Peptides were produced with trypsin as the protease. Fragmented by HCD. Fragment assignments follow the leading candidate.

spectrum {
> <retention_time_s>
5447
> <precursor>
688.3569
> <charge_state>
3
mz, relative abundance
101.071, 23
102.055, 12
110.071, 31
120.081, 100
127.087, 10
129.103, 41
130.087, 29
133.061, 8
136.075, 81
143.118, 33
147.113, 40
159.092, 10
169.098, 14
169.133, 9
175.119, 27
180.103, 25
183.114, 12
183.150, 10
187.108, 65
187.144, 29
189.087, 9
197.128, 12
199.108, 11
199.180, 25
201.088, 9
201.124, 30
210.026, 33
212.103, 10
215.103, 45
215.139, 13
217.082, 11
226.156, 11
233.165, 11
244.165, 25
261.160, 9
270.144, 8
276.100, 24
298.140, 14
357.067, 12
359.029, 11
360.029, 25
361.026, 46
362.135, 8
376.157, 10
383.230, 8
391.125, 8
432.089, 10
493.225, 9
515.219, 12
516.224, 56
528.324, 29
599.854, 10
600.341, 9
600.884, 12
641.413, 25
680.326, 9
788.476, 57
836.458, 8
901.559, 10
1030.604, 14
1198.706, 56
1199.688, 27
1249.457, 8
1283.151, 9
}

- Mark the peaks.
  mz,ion
147.113,y1
244.165,y2
528.324,y4
641.413,y5
788.476,y6
901.559,y7
1030.604,y8
1198.706,y10
599.854,y10++
215.103,b2
129.103,y1-H2O
130.087,y1-NH3
226.156,y2-H2O
187.108,a2
298.140,int(PAE)
101.071,Imm-Q
102.055,Imm-E
120.081,Imm-F

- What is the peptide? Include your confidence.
    DVIM[Oxidation]QDFPAEIFLQRPK - confident, 99%

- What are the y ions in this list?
  y1, y2, y4, y5, y6, y7, y8 and y10.

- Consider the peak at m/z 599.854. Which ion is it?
  That's y10++ at m/z 599.854, in other words the last 10 residues (PAEIFLQRPK), charge 2+.

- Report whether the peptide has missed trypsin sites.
  No.